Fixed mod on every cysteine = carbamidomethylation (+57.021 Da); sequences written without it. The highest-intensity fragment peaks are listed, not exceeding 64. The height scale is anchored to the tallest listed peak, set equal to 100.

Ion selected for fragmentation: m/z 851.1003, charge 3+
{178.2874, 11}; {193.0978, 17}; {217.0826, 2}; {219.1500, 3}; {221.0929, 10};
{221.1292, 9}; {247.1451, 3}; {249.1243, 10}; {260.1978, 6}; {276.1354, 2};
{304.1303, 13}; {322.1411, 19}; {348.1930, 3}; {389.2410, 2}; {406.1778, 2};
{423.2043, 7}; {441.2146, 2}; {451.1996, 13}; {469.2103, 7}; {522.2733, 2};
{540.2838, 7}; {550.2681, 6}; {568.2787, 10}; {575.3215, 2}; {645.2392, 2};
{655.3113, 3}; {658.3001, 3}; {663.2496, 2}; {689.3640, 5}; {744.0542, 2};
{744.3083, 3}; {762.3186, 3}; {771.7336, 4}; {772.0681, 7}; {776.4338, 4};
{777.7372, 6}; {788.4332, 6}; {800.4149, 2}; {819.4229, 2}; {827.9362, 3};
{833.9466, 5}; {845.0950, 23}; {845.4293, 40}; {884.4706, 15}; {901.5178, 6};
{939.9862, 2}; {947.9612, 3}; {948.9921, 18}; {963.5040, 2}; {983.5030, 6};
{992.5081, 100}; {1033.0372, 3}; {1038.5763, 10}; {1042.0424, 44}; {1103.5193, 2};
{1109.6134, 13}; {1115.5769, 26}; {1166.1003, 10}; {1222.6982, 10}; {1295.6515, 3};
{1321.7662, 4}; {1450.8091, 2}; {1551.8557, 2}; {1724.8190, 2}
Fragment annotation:
y2 +LK	260.20
y3 +E	389.24
y4 +W	575.32
y5 +N	689.36
y6 +V	788.43
y7 +L	901.52
y8 +H	1038.58
y9 +A	1109.61
y10 +I	1222.70
y11 +V	1321.77
y12 +E	1450.81
y13 +T	1551.86
y13^2+	776.43
y14^2+ +D	833.95
y15^2+ +T	884.47
y16^2+ +E	948.99
y17^2+ +S	992.51
y18^2+ +V	1042.04
y19^2+ +F	1115.58
y19^3+	744.05
y20^2+ +T	1166.10
y20^3+	777.74
b2 +GY	221.09
b3 +T	322.14
b4 +F	469.21
b5 +V	568.28
b6 +S	655.31
y16-H2O^2+	939.99
y17-H2O^2+	983.50
y18-H2O^2+	1033.04
b3-H2O	304.13
b4-H2O	451.20
b5-H2O	550.27
a2	193.10
a4	441.21
a5	540.28
prec-H2O^3+	845.10
prec-NH3^3+	845.43
int SE	217.08
int FV-CO	219.15
int TF-CO	221.13
int FV	247.15
int TF	249.12
int TFV	348.19
Best hit: GYTFVSETDTEVIAHLVNWELK
Assignment confidence: secure
Modified residues: none; Molecular formula: C117H175N27O37; Mass error: +5.8 ppm; Intensity explained: 89%; Bond coverage: 19 of 21; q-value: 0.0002; Organism: Escherichia coli; Measured neutral mass: 2550.279 Da; Stretches of unproven order: G1-Y2, L21-K22

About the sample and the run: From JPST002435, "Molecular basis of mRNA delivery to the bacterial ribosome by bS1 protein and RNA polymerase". Organism of origin: Escherichia coli. Protease used: trypsin. Instrument = Orbitrap Fusion Lumos; fragmentation = HCD.